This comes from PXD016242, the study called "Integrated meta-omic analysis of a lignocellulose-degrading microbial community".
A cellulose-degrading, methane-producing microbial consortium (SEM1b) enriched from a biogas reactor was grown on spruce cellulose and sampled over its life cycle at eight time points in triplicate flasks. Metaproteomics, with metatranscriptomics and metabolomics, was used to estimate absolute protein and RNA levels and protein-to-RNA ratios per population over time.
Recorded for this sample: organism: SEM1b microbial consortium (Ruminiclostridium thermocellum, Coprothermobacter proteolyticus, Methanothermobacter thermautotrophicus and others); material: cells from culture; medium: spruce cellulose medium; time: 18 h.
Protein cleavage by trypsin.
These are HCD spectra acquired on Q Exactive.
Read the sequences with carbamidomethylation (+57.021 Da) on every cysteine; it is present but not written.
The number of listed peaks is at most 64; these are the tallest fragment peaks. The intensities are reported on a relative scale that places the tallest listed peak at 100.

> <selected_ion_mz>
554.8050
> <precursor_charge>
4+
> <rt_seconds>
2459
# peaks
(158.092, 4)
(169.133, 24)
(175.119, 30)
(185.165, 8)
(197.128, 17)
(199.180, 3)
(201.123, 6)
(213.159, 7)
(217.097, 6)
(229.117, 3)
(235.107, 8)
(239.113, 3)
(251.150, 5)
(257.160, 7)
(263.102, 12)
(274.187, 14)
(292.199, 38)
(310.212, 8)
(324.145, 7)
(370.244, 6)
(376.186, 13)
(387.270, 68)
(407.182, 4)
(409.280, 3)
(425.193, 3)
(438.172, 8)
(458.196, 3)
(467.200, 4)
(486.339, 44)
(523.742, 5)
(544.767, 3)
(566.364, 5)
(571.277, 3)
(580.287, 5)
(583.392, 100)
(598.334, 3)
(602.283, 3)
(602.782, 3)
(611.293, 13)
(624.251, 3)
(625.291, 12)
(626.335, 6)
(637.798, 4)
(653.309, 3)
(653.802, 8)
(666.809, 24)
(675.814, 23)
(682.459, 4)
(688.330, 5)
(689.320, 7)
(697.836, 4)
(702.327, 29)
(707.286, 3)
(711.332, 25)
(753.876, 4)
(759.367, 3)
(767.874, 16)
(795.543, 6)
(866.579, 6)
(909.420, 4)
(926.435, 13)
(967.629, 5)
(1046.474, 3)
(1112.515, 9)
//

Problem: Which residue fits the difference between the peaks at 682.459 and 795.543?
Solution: A residue mass of 113.084, that of leucine or isoleucine (L/I), matches the observed gap of 113.084.

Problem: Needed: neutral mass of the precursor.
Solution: From (m/z − 1.00728) × 4 we get 2215.191 Da.

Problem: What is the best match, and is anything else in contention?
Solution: FDILHANDWHTALVPVLVR
How sure: high, 99%
Competing matches: n/a

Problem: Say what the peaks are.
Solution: y1-NH3+ (158.09), internal-VP-CO (169.13), y1+ (175.12), internal-LV-CO (185.17), internal-VP (197.13), internal-DI-CO (201.12), internal-LV (213.16), internal-DI (229.12), a2+ (235.11), internal-HT (239.11), internal-LH (251.15), y2-NH3+ (257.16), b2+ (263.10), y2+ (274.19), y5++ (292.20), internal-LVP (310.21), internal-WH (324.15), y3-NH3+ (370.24), b3+ (376.19), y3+ (387.27), internal-WHT-H2O (407.18), internal-LVPV (409.28), internal-WHT (425.19), internal-HAND (438.17), y4+ (486.34), y5-NH3+ (566.36), y5+ (583.39), b10++ (625.29), b11-H2O++ (666.81), b11++ (675.81), y6+ (682.46), b12-H2O++ (702.33), b12++ (711.33), b13-NH3++ (759.37), b13++ (767.87), y7+ (795.54), y8+ (866.58), b8+ (926.44), y9+ (967.63), b9+ (1112.52)